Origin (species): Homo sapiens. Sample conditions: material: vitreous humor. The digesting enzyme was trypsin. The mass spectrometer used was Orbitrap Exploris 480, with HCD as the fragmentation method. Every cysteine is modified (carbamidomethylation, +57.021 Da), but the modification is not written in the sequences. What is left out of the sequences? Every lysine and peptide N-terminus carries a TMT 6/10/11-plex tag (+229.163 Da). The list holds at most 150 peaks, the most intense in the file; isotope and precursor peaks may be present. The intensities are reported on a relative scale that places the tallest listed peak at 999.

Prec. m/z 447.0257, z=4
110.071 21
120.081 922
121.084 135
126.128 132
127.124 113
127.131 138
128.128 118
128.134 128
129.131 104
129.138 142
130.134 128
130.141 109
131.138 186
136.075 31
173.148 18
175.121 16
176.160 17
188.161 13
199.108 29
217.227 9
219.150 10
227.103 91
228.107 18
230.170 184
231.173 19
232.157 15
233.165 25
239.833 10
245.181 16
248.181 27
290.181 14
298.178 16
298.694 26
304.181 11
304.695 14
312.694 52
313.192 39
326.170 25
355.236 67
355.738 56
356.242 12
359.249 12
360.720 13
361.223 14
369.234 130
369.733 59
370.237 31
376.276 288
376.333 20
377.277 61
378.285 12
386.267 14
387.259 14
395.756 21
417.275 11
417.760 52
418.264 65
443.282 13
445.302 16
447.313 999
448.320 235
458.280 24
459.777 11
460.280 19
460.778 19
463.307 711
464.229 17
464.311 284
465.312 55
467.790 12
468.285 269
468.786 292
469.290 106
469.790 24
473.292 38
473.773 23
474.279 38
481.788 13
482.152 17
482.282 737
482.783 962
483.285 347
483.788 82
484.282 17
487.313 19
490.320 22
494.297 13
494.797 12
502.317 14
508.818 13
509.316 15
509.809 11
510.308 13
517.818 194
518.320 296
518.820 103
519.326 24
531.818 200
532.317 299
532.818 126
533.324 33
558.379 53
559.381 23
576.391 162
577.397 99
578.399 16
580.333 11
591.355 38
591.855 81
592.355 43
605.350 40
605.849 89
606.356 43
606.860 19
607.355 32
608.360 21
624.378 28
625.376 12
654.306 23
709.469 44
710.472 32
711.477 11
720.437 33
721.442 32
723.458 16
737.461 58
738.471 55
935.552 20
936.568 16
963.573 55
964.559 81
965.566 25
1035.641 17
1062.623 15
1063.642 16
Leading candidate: RTHLPEVFLSK [confident, 99%]
Mods: only the fixed ones
Chemical formula: C77[13C]8H139N19[15N]2O20
Theoretical neutral mass: 1784.0714 Da
Mass error: +1.3 ppm
Matched intensity: 51%
Backbone bonds with an ion: 10 of 10
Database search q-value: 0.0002
Protein: Vitamin D-binding protein (GC, P02774)
Organism: Homo sapiens
Order taken from the database: none
Peaks accounted for: 376.276 y1 | 463.307 y2 | 232.157 y2(2+) | 576.391 y3 | 723.458 y4 | 386.267 b1 | 487.313 b2 | 624.378 b3 | 312.694 b3(2+) | 737.461 b4 | 369.234 b4(2+) | 417.760 b5(2+) | 482.282 b6(2+) | 1062.623 b7 | 531.818 b7(2+) | 605.350 b8(2+) | 359.249 y1-NH3 | 558.379 y3-H2O | 304.181 b3-NH3(2+) | 720.437 b4-NH3 | 360.720 b4-NH3(2+) | 473.773 b6-NH3(2+) | 709.469 a4 | 199.108 PE-CO internal | 227.103 PE internal | 326.170 PEV internal | 110.071 immonium H | 120.081 immonium F | 230.170 whole tag | 126.128 tag reporter | 127.124 tag reporter | 127.131 tag reporter | 128.128 tag reporter | 128.134 tag reporter | 129.131 tag reporter | 129.138 tag reporter | 130.134 tag reporter | 130.141 tag reporter | 131.138 tag reporter | 121.084 immonium F+i | 228.107 PE internal+i | 231.173 whole tag+i | 313.192 b3(2+)+i | 369.733 b4(2+)+i | 370.237 b4(2+)+2i | 377.277 y1+i | 464.311 y2+i | 465.312 y2+2i | 559.381 y3-H2O+i | 577.397 y3+i | 578.399 y3+2i | 625.376 b3+i | 710.472 a4+i | 711.477 a4+2i | 721.442 b4-NH3+i | 738.471 b4+i